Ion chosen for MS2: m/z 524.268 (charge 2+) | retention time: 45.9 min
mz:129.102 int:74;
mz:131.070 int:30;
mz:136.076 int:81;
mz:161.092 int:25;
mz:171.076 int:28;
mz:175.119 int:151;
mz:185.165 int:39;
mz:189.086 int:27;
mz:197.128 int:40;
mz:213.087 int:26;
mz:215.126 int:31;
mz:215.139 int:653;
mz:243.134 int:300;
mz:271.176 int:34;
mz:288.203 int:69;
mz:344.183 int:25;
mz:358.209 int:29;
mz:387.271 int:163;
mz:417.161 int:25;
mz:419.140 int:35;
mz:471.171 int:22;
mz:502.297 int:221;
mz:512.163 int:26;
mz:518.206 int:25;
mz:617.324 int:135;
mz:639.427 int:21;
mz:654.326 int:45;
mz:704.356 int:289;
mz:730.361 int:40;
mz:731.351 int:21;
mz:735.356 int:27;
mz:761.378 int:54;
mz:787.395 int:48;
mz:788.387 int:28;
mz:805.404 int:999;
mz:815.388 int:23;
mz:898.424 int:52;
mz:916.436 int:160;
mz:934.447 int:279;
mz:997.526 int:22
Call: LETSDDVIR [secure, 99%]
Modifications: none
Molecular formula: C43H74N12O18
Share of listed intensity explained: 83%
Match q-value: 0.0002
Source protein: SEC7 domain-containing protein (AXG93_2637s1050, A0A176VEI4)
Protein positions: 1004-1012
Precursor neutral mass: 1046.521 Da
Peptide ends: one end was not made by the enzyme
Matched peaks: y1 at 175.119, y2 at 288.203, y3 at 387.271, y4 at 502.297, y5 at 617.324, y6 at 704.356, y7 at 805.404, y8 at 934.447, b2 at 243.134, b3 at 344.183, y2-NH3 at 271.176, y7-H2O at 787.395, y8-H2O at 916.436, a2 at 215.139, int TS-CO at 161.092, int TS-H2O at 171.076, int TS at 189.086, int SDDV at 417.161, int TSDD at 419.140

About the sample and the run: The sample was prepared from Marchantia polymorpha. Digestion: trypsin. Fragmentation by HCD; spectra measured on Orbitrap Exploris 480.